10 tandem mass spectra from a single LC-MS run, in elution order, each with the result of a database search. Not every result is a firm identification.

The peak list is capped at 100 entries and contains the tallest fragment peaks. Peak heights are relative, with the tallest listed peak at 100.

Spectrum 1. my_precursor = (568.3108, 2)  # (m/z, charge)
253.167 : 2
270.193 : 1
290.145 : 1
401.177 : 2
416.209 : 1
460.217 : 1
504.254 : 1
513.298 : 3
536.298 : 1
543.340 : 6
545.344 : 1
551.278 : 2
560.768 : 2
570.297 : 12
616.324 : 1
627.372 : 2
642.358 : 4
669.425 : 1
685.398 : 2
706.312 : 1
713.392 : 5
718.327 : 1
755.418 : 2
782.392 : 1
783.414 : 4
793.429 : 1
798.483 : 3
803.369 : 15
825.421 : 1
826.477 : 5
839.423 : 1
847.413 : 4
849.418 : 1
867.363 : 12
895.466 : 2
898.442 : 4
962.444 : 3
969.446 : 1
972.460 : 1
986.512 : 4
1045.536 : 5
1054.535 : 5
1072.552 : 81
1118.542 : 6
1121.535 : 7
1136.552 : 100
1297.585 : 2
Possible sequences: no confident match

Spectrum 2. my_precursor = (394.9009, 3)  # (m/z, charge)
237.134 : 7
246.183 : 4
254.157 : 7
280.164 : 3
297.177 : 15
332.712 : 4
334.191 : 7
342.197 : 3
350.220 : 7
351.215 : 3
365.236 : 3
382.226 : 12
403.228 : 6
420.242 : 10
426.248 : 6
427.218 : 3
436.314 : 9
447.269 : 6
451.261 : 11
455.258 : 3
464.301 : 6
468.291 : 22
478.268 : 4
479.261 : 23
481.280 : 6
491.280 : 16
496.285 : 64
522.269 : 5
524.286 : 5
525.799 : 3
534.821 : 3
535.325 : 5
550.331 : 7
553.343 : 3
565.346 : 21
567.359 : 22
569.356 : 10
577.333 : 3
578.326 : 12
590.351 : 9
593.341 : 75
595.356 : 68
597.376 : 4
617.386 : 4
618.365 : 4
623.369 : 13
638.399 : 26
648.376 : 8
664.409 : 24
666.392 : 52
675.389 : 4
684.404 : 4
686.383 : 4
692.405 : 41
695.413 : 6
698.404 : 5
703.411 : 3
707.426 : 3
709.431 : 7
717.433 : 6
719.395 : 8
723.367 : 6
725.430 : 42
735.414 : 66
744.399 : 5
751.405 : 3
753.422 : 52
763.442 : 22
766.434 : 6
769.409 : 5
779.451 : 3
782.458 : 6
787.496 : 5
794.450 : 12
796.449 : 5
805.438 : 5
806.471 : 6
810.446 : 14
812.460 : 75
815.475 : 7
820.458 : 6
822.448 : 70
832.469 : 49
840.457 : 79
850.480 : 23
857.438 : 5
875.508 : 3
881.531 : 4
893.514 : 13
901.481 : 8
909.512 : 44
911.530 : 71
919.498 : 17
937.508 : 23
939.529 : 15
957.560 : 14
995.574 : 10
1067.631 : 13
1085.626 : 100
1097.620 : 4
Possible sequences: unknown

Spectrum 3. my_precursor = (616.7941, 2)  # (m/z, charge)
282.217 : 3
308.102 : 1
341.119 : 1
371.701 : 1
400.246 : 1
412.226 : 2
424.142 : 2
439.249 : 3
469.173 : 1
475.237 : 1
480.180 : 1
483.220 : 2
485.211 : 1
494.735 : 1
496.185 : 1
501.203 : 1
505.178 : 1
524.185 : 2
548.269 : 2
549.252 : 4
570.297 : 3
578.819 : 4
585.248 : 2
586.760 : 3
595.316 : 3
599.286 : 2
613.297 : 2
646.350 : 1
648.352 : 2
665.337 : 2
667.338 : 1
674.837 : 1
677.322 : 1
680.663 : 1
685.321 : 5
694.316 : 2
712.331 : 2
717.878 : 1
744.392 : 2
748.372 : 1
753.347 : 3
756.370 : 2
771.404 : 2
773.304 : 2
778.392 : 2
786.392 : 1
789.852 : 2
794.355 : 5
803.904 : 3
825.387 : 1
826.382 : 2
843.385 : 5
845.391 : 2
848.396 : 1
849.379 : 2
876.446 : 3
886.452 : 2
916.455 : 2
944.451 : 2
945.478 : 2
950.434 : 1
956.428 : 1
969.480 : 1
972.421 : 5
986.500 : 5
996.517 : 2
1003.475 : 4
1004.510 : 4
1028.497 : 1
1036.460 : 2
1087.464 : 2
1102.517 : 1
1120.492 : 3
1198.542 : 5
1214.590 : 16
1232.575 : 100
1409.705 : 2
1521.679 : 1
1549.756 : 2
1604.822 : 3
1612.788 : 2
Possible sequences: no confident match

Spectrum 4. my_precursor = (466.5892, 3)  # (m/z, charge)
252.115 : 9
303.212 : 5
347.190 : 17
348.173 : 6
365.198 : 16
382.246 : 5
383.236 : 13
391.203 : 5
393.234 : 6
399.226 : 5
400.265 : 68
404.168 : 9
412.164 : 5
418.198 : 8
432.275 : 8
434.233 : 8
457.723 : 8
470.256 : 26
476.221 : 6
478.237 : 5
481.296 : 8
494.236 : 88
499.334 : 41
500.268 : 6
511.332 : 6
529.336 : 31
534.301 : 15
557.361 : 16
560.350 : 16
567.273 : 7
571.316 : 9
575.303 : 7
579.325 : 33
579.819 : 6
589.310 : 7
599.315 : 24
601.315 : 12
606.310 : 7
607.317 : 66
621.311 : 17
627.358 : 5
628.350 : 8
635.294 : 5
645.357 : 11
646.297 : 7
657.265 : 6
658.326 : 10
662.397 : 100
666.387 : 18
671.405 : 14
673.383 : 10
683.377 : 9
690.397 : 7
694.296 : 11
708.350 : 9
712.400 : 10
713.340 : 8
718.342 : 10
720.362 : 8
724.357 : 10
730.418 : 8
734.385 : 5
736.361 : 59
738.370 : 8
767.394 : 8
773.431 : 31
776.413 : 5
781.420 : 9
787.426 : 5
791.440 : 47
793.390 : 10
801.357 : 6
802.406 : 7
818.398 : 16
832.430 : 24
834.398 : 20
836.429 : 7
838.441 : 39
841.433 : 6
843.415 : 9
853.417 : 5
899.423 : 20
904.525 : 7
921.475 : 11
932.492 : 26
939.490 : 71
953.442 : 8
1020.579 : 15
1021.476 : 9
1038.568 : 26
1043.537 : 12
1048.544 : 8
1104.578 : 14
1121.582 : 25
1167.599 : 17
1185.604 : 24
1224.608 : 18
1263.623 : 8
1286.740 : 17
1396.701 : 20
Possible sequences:
#1 HNIEIEYVPRK: confident, 98%
Calculated monoisotopic mass: 1396.7463 Da | Precursor mass error: -0.4 ppm | Explained intensity: 38% | Bonds covered: 7 of 10 | Order not shown by the fragments: H1-I3, R10-K11
Peak annotations:
y2	303.21
y3	400.27
y4	499.33
y5	662.40
y6	791.44
y7	904.53
b3	365.20
b4	494.24
b5	607.32
b6	736.36
b7	899.42
y3-NH3	383.24
y6-H2O	773.43
b4-H2O	476.22
b5-H2O	589.31
b6-H2O	718.34
a5	579.33
Probable second peptide in the scan: VIM(ox)VTGDHPITAK/3 at m/z 466.59, with y5 529.34, y6 666.39, y7 781.42, y8 838.44, y9 939.49

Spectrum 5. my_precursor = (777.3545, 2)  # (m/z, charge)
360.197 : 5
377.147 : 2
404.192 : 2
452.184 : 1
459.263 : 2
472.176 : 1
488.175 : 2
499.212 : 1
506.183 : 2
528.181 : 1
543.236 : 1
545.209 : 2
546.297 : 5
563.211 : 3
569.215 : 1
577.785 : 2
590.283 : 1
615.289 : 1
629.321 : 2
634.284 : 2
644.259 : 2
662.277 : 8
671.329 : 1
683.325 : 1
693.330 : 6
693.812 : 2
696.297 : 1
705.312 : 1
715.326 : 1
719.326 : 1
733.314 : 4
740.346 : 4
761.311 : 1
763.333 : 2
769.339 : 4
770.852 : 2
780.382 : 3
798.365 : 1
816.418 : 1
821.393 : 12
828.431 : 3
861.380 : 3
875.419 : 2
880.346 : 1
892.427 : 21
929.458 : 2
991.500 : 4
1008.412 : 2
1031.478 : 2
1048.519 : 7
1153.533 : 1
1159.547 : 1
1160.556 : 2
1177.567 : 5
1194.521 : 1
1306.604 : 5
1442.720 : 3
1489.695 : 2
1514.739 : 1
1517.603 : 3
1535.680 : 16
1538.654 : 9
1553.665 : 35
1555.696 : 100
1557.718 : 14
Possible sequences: no confident match

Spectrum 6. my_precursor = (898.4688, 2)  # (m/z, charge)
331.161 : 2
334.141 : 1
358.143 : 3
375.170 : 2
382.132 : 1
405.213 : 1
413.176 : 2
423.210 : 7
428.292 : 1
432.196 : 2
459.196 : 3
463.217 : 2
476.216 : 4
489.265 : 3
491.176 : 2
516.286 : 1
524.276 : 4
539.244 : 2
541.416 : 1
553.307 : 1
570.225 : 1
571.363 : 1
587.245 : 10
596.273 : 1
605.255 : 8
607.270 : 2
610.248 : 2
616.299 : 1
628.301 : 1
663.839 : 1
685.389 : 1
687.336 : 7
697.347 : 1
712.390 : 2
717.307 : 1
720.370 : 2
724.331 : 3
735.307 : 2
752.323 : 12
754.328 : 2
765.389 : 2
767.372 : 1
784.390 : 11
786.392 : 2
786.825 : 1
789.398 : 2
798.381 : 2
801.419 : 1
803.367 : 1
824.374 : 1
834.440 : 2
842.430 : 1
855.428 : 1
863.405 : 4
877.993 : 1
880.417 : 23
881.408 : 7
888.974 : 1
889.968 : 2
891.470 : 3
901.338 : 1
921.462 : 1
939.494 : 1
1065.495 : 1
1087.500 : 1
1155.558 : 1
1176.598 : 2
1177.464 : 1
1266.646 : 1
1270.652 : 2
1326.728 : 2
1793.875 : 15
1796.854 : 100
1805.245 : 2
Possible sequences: unknown

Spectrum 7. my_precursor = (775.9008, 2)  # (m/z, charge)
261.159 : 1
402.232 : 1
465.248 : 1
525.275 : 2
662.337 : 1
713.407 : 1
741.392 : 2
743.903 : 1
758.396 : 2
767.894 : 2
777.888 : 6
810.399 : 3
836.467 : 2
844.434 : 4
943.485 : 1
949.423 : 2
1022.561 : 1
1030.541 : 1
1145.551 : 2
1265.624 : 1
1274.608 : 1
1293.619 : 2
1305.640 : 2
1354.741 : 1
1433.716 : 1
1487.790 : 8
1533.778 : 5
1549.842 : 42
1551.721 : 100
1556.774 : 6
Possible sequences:
#1 LFGFVRFHEDGAR: possible, 50%
Peak annotations:
b2	261.16
b4	465.25
b11	1305.64

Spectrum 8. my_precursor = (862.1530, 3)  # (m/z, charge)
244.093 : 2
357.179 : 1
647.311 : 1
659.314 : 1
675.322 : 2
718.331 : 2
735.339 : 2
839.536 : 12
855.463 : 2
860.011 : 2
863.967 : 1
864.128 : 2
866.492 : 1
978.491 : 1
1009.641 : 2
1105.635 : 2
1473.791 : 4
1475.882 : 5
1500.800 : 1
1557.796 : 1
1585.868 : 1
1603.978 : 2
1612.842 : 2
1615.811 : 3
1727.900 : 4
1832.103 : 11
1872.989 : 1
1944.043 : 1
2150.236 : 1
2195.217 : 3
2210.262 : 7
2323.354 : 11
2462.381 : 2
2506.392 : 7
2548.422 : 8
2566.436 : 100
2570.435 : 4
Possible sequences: unidentified

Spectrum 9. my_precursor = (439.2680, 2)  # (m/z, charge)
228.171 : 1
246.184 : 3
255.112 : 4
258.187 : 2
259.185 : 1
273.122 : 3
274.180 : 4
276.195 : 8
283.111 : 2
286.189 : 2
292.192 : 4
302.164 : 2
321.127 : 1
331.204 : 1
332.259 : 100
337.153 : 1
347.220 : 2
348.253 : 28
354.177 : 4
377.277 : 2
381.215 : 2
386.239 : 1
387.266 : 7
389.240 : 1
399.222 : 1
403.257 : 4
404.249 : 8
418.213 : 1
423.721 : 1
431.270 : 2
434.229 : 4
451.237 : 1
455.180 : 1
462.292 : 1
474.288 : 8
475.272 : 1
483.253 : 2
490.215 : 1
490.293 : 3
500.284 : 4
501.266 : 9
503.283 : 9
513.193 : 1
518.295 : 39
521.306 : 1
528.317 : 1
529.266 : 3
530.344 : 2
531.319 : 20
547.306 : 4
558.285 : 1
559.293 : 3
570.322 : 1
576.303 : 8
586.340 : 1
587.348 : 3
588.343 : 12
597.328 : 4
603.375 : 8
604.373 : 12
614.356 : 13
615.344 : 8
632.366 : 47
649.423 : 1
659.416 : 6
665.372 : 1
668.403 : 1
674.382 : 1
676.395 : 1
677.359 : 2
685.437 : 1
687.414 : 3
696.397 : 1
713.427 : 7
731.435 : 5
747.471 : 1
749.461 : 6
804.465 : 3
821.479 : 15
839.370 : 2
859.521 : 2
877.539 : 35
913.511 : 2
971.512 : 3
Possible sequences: no peptide assigned

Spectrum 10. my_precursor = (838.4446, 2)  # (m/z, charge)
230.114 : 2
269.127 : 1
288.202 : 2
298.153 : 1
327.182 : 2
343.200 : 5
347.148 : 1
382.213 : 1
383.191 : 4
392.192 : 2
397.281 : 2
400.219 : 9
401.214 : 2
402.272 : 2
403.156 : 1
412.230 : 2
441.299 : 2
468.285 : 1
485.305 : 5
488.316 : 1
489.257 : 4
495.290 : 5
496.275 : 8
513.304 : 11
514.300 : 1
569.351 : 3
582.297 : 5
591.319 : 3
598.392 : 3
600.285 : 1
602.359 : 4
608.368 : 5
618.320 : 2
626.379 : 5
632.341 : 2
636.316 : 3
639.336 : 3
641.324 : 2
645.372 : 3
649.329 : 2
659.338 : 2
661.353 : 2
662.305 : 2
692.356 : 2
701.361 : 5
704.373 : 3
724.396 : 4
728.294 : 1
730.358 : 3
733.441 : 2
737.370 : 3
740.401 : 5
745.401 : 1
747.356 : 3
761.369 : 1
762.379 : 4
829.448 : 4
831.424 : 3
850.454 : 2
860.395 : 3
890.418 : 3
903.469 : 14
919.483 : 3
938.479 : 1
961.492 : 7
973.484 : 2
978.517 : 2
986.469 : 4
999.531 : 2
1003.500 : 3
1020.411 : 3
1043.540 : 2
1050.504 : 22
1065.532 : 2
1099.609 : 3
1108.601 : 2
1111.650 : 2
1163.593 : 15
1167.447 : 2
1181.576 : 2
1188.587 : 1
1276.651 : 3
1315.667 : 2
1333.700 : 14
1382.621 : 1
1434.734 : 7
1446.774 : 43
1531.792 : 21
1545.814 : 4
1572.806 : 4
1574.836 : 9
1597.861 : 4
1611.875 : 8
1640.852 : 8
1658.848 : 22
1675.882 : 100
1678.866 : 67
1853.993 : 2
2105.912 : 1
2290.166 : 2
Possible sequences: none found

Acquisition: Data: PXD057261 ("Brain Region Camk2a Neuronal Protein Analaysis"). Organism of origin: Mus musculus. Conditions of this sample: extract: BONCAT-labelled protein enrichment (DBCO beads). Proteolysis: trypsin. For these measurements the instrument was timsTOF Pro.